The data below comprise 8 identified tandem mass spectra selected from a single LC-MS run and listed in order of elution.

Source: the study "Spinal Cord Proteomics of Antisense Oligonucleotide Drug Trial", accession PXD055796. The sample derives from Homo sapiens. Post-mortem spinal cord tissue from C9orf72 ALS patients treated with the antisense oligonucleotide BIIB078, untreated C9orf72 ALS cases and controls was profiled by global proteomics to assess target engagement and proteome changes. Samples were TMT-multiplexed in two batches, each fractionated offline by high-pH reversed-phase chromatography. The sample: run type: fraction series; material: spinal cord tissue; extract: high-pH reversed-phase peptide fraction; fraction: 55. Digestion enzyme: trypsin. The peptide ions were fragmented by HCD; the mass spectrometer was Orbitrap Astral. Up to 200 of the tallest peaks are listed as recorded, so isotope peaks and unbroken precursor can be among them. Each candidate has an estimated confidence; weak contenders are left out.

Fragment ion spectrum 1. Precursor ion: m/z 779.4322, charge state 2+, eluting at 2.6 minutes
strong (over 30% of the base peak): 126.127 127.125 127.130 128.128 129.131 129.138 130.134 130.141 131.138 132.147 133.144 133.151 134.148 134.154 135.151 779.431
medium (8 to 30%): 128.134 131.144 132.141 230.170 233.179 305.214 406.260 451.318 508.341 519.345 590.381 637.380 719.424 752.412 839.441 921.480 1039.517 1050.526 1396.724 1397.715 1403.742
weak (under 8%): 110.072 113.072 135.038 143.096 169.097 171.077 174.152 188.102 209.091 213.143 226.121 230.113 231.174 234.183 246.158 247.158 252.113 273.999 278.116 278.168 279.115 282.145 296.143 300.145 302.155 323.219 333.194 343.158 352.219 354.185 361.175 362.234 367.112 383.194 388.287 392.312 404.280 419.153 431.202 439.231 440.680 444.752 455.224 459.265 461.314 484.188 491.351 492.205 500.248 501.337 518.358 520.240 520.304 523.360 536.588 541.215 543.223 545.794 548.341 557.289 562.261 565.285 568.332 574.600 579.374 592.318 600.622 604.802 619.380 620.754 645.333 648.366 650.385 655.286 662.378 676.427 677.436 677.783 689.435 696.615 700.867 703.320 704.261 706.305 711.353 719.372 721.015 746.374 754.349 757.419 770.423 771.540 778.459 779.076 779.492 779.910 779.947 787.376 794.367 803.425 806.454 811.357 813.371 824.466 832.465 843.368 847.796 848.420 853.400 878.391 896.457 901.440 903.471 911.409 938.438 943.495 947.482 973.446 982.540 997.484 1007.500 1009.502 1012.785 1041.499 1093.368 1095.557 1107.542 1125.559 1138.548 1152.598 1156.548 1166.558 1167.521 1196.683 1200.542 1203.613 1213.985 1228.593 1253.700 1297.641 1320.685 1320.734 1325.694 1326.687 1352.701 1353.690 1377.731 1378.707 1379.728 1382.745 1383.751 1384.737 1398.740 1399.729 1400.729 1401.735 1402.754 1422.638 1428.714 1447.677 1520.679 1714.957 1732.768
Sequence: [TMTpro]-TLAESDEGK[TMTpro], probability 99%
Formula: C54[13C]14H114N12[15N]4O24
Species: Homo sapiens
Assignments:
451.318	y1
508.341	y2
637.380	y3
752.412	y4
839.441	y5
1039.517	y7
1152.598	y8
406.260	b1
519.345	b2
590.381	b3
719.424	b4
806.454	b5
921.480	b6
1050.526	b7
1107.542	b8
501.337	b2-18
903.471	b6-18
491.351	a2
778.459	a5
770.423	precursor-18^2
779.431	precursor^2
305.214	tag ion
126.127	reporter
127.125	reporter
127.130	reporter
128.128	reporter
128.134	reporter
129.131	reporter
129.138	reporter
130.134	reporter
130.141	reporter
131.138	reporter
131.144	reporter
132.141	reporter
132.147	reporter
133.144	reporter
133.151	reporter
134.148	reporter
134.154	reporter
135.151	reporter

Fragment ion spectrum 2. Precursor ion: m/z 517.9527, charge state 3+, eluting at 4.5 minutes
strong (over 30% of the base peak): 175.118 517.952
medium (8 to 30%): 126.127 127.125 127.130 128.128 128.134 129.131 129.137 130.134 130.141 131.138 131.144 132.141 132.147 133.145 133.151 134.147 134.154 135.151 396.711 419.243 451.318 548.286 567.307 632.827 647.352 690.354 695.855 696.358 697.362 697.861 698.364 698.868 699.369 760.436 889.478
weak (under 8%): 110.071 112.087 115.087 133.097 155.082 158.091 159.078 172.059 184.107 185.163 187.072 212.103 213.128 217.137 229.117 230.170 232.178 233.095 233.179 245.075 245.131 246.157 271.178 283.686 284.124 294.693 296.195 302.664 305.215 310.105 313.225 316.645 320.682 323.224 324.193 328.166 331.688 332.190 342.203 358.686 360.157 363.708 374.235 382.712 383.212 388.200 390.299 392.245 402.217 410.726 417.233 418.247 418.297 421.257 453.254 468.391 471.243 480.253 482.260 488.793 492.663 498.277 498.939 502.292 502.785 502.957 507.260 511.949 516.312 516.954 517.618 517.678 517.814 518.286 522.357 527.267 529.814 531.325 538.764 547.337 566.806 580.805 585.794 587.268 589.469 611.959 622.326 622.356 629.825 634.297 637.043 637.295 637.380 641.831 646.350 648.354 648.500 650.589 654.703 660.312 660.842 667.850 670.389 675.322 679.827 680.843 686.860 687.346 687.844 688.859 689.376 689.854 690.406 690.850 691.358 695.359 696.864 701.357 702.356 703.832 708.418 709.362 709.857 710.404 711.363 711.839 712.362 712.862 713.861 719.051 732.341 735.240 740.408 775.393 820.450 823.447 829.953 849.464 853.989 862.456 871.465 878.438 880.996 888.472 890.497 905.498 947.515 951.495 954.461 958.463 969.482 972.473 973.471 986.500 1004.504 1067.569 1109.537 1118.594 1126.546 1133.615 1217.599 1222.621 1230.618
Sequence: [TMTpro]-SRDEIVEMIR, probability 99%
Formula: C59[13C]7H115N17[15N]2O21S
Species: Homo sapiens
Assignments:
175.118	y1
419.243	y3
548.286	y4
647.352	y5
760.436	y6
889.478	y7
1004.504	y8
580.805	y9^2
392.245	b1
332.190	b3^2
396.711	b4^2
905.498	b5
453.254	b5^2
502.785	b6^2
1133.615	b7
567.307	b7^2
632.827	b8^2
689.376	b9^2
158.091	y1-17
271.178	y2-17
402.217	y3-17
871.465	y7-18
986.500	y8-18
531.325	b2-17
646.350	b3-17
775.393	b4-17
388.200	b4-17^2
888.472	b5-17
511.949	precursor-18^3
517.952	precursor^3
217.137	MI-28 internal
229.117	VE internal
245.075	DE internal
245.131	MI internal
324.193	EIV-18 internal
342.203	EIV internal
360.157	VEM internal
471.243	EIVE internal
112.087	imm R-17
305.215	tag ion
126.127	reporter
127.125	reporter
127.130	reporter
128.128	reporter
128.134	reporter
129.131	reporter
129.137	reporter
130.134	reporter
130.141	reporter
131.138	reporter
131.144	reporter
132.141	reporter
132.147	reporter
133.145	reporter
133.151	reporter
134.147	reporter
134.154	reporter
135.151	reporter
518.286	precursor^3+i
648.354	y5+i

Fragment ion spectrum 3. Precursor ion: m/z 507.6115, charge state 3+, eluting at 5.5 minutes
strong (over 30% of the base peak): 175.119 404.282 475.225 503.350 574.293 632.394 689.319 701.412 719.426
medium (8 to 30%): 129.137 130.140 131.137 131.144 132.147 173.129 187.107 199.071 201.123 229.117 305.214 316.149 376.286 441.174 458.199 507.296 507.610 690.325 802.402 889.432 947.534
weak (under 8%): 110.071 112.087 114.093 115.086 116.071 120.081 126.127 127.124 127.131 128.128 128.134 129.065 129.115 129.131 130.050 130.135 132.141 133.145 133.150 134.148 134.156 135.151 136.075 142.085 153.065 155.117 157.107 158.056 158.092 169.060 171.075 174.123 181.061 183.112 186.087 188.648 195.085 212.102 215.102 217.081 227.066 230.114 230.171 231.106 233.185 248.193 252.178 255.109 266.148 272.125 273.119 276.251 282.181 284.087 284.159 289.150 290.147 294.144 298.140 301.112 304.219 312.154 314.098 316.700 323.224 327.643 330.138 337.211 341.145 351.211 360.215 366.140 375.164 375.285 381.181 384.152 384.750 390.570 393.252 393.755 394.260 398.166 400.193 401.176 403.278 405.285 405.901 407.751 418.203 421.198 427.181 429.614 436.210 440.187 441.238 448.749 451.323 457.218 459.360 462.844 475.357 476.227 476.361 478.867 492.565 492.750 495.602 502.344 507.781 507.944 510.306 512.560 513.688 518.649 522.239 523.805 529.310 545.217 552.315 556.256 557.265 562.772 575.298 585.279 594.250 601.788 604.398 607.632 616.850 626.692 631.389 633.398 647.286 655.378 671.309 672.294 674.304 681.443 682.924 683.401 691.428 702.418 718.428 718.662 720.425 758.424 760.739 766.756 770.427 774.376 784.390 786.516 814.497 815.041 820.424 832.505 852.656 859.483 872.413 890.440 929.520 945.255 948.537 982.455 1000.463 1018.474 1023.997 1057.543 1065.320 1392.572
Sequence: [TMTpro]-VVESLDVGQDR, probability 99%
Formula: C58[13C]7H110N16[15N]2O23
Species: Homo sapiens
Assignments:
175.119	y1
290.147	y2
418.203	y3
475.225	y4
574.293	y5
689.319	y6
802.402	y7
889.432	y8
1018.474	y9
404.282	b1
503.350	b2
632.394	b3
719.426	b4
832.505	b5
947.534	b6
157.107	y1-18
158.092	y1-17
273.119	y2-17
400.193	y3-18
401.176	y3-17
457.218	y4-18
458.199	y4-17
557.265	y5-17
671.309	y6-18
672.294	y6-17
784.390	y7-18
872.413	y8-17
436.210	y8-18^2
1000.463	y9-18
701.412	b4-18
814.497	b5-18
929.520	b6-18
376.286	a1
475.357	a2
604.398	a3
691.428	a4
507.610	precursor^3
173.129	SL-28 internal
183.112	SL-18 internal
186.087	GQ internal
187.107	DV-28 internal
199.071	ES-18 internal
201.123	SL internal
215.102	DV internal
217.081	ES internal
229.117	VE internal
272.125	DVG internal
298.140	VES-18 internal
301.112	GQD internal
316.149	VES internal
112.087	imm R-17
129.115	imm R
305.214	tag ion
126.127	reporter
127.124	reporter
127.131	reporter
128.128	reporter
128.134	reporter
129.131	reporter
129.137	reporter
130.135	reporter
130.140	reporter
131.137	reporter
131.144	reporter
132.141	reporter
132.147	reporter
133.145	reporter
133.150	reporter
134.148	reporter
134.156	reporter
135.151	reporter
405.285	b1+i
476.227	y4+i
476.361	a2+i
507.944	precursor^3+i
575.298	y5+i
633.398	b3+i
690.325	y6+i
702.418	b4-18+i
720.425	b4+i
890.440	y8+i
948.537	b6+i

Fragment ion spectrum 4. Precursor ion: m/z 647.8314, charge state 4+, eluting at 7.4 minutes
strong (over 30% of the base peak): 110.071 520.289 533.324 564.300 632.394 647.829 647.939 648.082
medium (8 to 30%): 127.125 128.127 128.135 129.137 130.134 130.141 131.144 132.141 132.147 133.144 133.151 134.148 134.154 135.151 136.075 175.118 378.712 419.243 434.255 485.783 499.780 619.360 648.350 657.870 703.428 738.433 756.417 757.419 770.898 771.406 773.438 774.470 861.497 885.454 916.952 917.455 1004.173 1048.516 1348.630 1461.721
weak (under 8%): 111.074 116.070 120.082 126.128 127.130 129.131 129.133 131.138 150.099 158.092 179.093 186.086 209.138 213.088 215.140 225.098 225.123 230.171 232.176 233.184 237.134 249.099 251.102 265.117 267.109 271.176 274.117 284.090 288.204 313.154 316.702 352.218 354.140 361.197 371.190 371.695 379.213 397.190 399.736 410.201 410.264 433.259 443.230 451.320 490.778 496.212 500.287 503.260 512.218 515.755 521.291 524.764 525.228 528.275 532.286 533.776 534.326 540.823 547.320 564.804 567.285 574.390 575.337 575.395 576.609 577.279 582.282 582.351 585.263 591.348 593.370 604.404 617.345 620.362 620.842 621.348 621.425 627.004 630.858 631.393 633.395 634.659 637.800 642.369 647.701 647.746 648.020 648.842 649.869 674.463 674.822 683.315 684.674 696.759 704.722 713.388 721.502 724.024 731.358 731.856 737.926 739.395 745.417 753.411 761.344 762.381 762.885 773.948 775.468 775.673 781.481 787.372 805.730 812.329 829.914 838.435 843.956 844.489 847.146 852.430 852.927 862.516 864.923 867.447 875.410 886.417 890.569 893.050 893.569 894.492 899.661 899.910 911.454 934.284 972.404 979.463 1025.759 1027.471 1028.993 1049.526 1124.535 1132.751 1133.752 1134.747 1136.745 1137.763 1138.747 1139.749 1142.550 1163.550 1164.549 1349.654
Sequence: [TMTpro]-EVVAASHELGQDYEHVTMLR, probability 99%
Formula: C106[13C]7H179N29[15N]2O36S
Species: Homo sapiens
Assignments:
175.118	y1
288.204	y2
419.243	y3
520.289	y4
619.360	y5
756.417	y6
378.712	y6^2
885.454	y7
443.230	y7^2
1048.516	y8
524.764	y8^2
1163.550	y9
582.282	y9^2
1348.630	y11
674.822	y11^2
1461.721	y12
731.358	y12^2
576.609	y14^3
434.255	b1
533.324	b2
632.394	b3
703.428	b4
774.470	b5
861.497	b6
499.780	b7^2
564.300	b8^2
620.842	b9^2
713.388	b11^2
770.898	b12^2
852.430	b13^2
916.952	b14^2
724.024	b17^3
158.092	y1-17
271.176	y2-17
503.260	y4-17
739.395	y6-17
867.447	y7-18
515.755	y8-18^2
637.800	y10-17^2
787.372	y13-17^2
490.778	b7-18^2
762.381	b12-17^2
1142.550	b18-17^2
604.404	a3
647.829	precursor^4
186.086	GQ internal
209.138	HV-28 internal
225.098	SH internal
237.134	HV internal
249.099	HE-18 internal
267.109	HE internal
354.140	SHE internal
110.071	imm H
136.075	imm Y
126.128	reporter
127.125	reporter
127.130	reporter
128.127	reporter
128.135	reporter
129.131	reporter
129.133	reporter
129.137	reporter
130.134	reporter
130.141	reporter
131.138	reporter
131.144	reporter
132.141	reporter
132.147	reporter
133.144	reporter
133.151	reporter
134.148	reporter
134.154	reporter
135.151	reporter
111.074	imm H+i
379.213	y6^2+i
521.291	y4+i
534.326	b2+i
564.804	b8^2+i
620.362	y5+i
621.348	b9^2+i
633.395	b3+i
648.082	precursor^4+i
731.856	y12^2+i
757.419	y6+i
762.885	b12-17^2+i
771.406	b12^2+i
775.468	b5+i
852.927	b13^2+i
917.455	b14^2+i
1049.526	y8+i
1164.549	y9+i

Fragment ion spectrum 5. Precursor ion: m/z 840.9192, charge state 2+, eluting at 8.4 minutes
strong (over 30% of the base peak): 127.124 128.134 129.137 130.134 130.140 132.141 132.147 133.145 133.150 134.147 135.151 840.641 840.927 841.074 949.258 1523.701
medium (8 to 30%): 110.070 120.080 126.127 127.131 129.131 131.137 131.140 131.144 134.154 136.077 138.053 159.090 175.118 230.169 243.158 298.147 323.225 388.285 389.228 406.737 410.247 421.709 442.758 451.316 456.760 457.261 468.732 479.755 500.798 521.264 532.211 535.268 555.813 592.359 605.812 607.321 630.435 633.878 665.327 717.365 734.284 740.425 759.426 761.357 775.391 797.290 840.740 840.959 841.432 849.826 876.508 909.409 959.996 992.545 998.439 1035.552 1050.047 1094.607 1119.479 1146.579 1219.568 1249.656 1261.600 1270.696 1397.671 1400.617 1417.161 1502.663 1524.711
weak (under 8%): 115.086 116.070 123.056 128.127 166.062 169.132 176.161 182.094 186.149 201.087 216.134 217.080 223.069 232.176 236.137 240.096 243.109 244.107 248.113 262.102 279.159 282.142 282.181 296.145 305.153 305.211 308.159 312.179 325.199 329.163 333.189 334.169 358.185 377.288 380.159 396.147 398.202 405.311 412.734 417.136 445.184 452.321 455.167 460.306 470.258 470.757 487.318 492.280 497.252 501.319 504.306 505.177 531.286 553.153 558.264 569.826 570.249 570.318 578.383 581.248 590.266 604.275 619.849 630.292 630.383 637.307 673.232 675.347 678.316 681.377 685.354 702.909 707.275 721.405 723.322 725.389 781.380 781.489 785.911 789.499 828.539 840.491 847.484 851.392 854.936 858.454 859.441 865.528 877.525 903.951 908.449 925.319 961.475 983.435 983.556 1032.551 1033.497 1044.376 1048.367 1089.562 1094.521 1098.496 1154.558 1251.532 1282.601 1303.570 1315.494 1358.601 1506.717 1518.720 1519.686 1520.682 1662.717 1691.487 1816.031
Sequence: [TMTpro]-DDGMQIWGAVER, probability 90%
Formula: C66[13C]7H114N18[15N]2O23S
Species: Homo sapiens
Assignments:
175.118	y1
531.286	y5
717.365	y6
479.755	y8^2
1089.562	y9
1146.579	y10
1261.600	y11
535.268	b2
723.322	b4
851.392	b5
1506.717	b11
470.757	y8-18^2
159.090	imm W
126.127	reporter
127.124	reporter
127.131	reporter
128.127	reporter
128.134	reporter
129.131	reporter
129.137	reporter
130.134	reporter
130.140	reporter
131.137	reporter
131.140	reporter
131.144	reporter
132.141	reporter
132.147	reporter
133.145	reporter
133.150	reporter
134.147	reporter
134.154	reporter
135.151	reporter

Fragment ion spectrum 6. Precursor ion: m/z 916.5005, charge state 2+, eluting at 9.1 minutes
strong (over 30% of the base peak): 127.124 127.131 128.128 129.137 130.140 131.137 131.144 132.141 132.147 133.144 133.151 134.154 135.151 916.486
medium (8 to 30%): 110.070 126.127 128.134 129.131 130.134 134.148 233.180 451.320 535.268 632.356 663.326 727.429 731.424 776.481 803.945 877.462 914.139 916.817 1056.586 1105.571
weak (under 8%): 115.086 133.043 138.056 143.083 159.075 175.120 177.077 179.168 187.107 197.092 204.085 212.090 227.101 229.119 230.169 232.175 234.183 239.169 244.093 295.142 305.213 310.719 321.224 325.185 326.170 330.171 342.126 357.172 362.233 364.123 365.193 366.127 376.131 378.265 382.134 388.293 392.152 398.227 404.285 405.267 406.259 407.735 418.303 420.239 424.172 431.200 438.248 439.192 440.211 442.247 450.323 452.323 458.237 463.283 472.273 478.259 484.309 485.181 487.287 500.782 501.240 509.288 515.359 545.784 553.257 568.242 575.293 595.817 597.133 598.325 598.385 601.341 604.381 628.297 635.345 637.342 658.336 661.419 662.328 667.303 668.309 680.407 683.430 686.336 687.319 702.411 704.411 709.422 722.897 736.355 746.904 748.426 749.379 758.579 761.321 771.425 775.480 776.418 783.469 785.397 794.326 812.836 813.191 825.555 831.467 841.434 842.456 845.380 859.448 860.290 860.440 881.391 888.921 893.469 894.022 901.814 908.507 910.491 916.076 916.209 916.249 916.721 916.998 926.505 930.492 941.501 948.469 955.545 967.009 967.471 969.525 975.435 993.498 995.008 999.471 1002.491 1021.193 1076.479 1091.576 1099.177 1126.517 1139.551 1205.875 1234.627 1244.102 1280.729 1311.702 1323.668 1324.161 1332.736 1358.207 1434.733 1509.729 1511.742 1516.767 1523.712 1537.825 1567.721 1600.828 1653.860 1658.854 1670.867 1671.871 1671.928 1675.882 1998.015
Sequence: [TMTpro]-DDQITLDEFK[TMTpro], probability 99%
Formula: C69[13C]14H132N14[15N]4O27
Species: Homo sapiens
Assignments:
451.320	y1
598.385	y2
727.429	y3
842.456	y4
955.545	y5
1056.586	y6
420.239	b1
535.268	b2
663.326	b3
776.418	b4
877.462	b5
1105.571	b7
1234.627	b8
709.422	y3-18
859.448	b5-18
860.440	b5-17
305.213	tag ion
126.127	reporter
127.124	reporter
127.131	reporter
128.128	reporter
128.134	reporter
129.131	reporter
129.137	reporter
130.134	reporter
130.140	reporter
131.137	reporter
131.144	reporter
132.141	reporter
132.147	reporter
133.144	reporter
133.151	reporter
134.148	reporter
134.154	reporter
135.151	reporter
452.323	y1+i

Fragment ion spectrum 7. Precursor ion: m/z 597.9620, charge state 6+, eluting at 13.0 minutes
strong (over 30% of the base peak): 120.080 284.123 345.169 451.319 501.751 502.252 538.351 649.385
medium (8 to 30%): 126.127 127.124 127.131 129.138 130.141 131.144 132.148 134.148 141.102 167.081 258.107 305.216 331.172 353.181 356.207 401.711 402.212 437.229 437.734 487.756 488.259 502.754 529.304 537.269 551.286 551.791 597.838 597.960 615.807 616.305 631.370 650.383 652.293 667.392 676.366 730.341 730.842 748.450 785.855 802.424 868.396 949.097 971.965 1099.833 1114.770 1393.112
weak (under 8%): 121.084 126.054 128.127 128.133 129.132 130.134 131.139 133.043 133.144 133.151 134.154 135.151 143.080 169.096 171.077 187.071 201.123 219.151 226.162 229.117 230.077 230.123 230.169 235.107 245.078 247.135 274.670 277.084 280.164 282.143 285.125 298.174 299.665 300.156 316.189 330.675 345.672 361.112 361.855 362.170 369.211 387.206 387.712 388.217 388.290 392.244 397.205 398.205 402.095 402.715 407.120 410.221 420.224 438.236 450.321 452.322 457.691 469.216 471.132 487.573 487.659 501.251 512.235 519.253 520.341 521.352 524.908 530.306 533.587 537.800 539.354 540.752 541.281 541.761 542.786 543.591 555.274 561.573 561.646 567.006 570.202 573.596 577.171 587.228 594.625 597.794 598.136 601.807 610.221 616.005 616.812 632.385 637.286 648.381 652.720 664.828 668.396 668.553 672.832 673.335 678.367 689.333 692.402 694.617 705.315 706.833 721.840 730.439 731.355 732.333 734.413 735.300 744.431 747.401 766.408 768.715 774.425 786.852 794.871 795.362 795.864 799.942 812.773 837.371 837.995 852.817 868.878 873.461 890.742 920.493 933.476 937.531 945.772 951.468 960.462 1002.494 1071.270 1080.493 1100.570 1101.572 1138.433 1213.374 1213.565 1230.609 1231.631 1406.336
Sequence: [TMTpro]-SHC[Carbamidomethyl]IAEVENDEMPADLPSLAADFVESK[TMTpro], probability 99%
Formula: C142[13C]14H246N34[15N]4O53S2
Species: Homo sapiens
Assignments:
451.319	y1
226.162	y1^2
538.351	y2
667.392	y3
734.413	y11^2
392.244	b1
529.304	b2
689.333	b3
345.169	b3^2
802.424	b4
401.711	b4^2
873.461	b5
437.229	b5^2
1002.494	b6
501.751	b6^2
1101.572	b7
551.286	b7^2
1230.609	b8
615.807	b8^2
672.832	b9^2
730.341	b10^2
794.871	b11^2
520.341	y2-18
649.385	y3-18
748.450	y4-18
721.840	b10-17^2
785.855	b11-18^2
774.425	a4
141.102	PA-28 internal
143.080	AA internal
169.096	PA internal
187.071	AD internal
201.123	SL internal
229.117	EV internal
230.077	ND internal
245.078	DE internal
258.107	AAD internal
280.164	LPS-18 internal
282.143	AEV-18 internal
284.123	PAD internal
298.174	LPS internal
300.156	AEV internal
362.170	DFV internal
369.211	PSLA internal
397.205	PADL internal
555.274	PSLAAD internal
120.080	imm F
133.043	imm C(cam)
305.216	tag ion
126.127	reporter
127.124	reporter
127.131	reporter
128.127	reporter
128.133	reporter
129.132	reporter
129.138	reporter
130.134	reporter
130.141	reporter
131.139	reporter
131.144	reporter
132.148	reporter
133.144	reporter
133.151	reporter
134.148	reporter
134.154	reporter
135.151	reporter
121.084	imm F+i
285.125	PAD internal+i
345.672	b3^2+i
398.205	PADL internal+i
402.212	b4^2+i
402.715	b4^2+2i
437.734	b5^2+i
438.236	b5^2+2i
452.322	y1+i
502.252	b6^2+i
502.754	b6^2+2i
530.306	b2+i
539.354	y2+i
551.791	b7^2+i
616.305	b8^2+i
616.812	b8^2+2i
650.383	y3-18+i
668.396	y3+i
673.335	b9^2+i
730.842	b10^2+i

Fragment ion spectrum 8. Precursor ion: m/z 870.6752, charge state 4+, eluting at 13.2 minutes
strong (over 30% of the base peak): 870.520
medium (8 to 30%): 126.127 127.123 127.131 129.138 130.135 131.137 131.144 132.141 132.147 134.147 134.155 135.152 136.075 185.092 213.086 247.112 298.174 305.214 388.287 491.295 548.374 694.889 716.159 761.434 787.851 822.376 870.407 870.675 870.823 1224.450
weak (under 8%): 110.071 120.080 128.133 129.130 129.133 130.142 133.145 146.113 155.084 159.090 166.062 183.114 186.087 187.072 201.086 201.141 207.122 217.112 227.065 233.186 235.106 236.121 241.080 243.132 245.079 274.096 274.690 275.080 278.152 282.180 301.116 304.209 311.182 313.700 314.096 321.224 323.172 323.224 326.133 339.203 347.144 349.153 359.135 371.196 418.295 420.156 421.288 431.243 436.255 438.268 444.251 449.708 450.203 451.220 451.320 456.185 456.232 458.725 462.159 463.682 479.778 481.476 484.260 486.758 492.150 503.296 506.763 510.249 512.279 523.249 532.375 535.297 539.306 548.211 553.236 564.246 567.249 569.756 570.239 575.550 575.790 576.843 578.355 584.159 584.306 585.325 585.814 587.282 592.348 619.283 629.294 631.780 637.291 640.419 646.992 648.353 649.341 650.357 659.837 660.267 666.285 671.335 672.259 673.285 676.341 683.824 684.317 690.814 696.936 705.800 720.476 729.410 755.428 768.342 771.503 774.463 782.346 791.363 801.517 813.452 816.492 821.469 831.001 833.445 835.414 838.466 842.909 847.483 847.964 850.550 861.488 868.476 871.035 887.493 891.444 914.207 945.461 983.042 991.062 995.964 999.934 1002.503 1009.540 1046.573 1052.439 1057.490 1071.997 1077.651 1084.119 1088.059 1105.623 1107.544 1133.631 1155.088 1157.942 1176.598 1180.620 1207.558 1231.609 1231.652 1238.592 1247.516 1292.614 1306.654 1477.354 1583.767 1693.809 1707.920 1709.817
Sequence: [Acetyl]-AALMTPGTGAPPAPGDFSGEGSQGLPDPSPEPK[TMTpro], probability 90%
Formula: C146[13C]7H236N36[15N]2O52S
Species: Homo sapiens
Assignments:
451.320	y1
548.374	y2
274.690	y2^2
339.203	y3^2
774.463	y4
861.488	y5
431.243	y5^2
479.778	y6^2
585.814	y8^2
185.092	b2
298.174	b3
1107.544	b12
891.444	y15-17^2
870.675	precursor^4
120.080	imm F
305.214	tag ion
126.127	reporter
127.123	reporter
127.131	reporter
128.133	reporter
129.130	reporter
129.133	reporter
129.138	reporter
130.135	reporter
130.142	reporter
131.137	reporter
131.144	reporter
132.141	reporter
132.147	reporter
133.145	reporter
134.147	reporter
134.155	reporter
135.152	reporter